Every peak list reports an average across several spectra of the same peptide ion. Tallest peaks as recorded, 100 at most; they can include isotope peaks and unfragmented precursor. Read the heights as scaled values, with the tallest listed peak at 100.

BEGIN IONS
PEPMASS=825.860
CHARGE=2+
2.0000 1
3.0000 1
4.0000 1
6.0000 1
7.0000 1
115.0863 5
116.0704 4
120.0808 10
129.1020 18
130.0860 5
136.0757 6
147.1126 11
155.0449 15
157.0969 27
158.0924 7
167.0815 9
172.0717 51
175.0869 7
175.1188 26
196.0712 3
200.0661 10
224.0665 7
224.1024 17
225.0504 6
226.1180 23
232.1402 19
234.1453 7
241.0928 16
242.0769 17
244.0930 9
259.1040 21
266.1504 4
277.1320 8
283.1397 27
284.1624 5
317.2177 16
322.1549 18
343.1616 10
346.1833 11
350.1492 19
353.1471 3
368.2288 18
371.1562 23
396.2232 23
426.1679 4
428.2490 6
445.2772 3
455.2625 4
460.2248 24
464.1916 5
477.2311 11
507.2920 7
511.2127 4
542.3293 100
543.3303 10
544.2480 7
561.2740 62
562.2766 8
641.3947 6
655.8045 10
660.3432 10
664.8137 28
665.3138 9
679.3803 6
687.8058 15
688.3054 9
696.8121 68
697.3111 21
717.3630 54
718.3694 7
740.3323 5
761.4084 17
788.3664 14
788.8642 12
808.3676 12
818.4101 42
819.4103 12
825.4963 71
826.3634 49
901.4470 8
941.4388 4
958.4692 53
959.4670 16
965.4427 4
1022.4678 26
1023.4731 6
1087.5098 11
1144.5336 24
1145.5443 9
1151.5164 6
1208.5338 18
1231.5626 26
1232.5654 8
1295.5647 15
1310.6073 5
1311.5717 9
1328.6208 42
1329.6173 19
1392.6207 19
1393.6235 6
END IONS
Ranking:
#1 NGSPSGEGM(ox)TGVTNNGR (prob. 0.99)
Monoisotopic mass: 1649.7064 Da | Intensity explained: 59% | Bonds covered: 15 of 16 | Residues whose order the peaks leave open: N1-G2
Fragment annotation: 175.1188 [y1], 232.1402 [y2], 346.1833 [y3], 460.2248 [y4], 561.2740 [y5], 660.3432 [y6], 717.3630 [y7], 818.4101 [y8], 965.4427 [y9], 1022.4678 [y10], 1151.5164 [y11], 1208.5338 [y12], 1295.5647 [y13], 1392.6207 [y14], 696.8121 [y14 2+], 740.3323 [y15 2+], 172.0717 [b2], 259.1040 [b3], 158.0924 [y1-NH3], 544.2480 [y5-NH3], 901.4470 [y9-CH4SO], 958.4692 [y10-CH4SO], 1087.5098 [y11-CH4SO], 1144.5336 [y12-CH4SO], 1231.5626 [y13-CH4SO], 1328.6208 [y14-CH4SO], 664.8137 [y14-CH4SO 2+], 687.8058 [y14-H2O 2+], 155.0449 [b2-NH3], 241.0928 [b3-H2O], 242.0769 [b3-NH3], 129.1020 [int. GV-CO], 157.0969 [int. GV], 244.0930 [int. GEG], 371.1562 [int. PSGE], 562.2766 [y5 isotope], 665.3138 [y14-CH4SO 2+ isotope], 688.3054 [y14-H2O 2+ isotope], 697.3111 [y14 2+ isotope], 718.3694 [y7 isotope], 819.4103 [y8 isotope], 959.4670 [y10-CH4SO isotope], 1023.4731 [y10 isotope], 1145.5443 [y12-CH4SO isotope], 1232.5654 [y13-CH4SO isotope], 1329.6173 [y14-CH4SO isotope], 1393.6235 [y14 isotope]

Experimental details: The sample under study is from Escherichia coli. Fragmentation technique: HCD.